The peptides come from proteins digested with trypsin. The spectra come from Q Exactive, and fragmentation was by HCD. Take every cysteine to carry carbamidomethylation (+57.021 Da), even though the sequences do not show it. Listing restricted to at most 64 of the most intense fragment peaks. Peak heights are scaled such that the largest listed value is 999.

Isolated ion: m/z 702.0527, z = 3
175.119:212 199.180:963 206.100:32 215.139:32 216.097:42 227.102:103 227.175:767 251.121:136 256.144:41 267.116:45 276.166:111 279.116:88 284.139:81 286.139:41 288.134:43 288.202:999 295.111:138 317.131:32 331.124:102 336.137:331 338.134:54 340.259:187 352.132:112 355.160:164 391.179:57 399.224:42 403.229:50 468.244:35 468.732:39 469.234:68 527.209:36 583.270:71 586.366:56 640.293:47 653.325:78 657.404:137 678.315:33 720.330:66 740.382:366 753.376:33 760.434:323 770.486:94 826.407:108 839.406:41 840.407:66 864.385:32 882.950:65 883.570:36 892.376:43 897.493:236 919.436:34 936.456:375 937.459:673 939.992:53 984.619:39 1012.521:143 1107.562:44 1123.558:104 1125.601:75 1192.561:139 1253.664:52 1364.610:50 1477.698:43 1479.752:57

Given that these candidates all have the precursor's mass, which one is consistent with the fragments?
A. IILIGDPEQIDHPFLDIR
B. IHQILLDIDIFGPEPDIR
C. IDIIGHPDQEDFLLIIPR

The answer is A. Looking at matched b and y ions, we get 14 for A, 3 for B and 1 for C.

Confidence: secure, 99%
Fragment annotation:
  288.202 y2
  199.180 a2
  227.175 b2
  740.382 y12++
  760.434 y6
  897.493 y7
  175.119 y1
  340.259 b3
  355.160 int(PEQ)
  1012.521 y8
  826.407 y14++
  227.102 int(PE)
  1125.601 y9
  583.270 int(PEQID)
  720.330 int(PEQIDH)
  882.950 y15++
  1479.752 y12
  1253.664 y10
  403.229 y3
  399.224 int(LIGD)
  286.139 int(IGD)
  468.244 int(PEQI)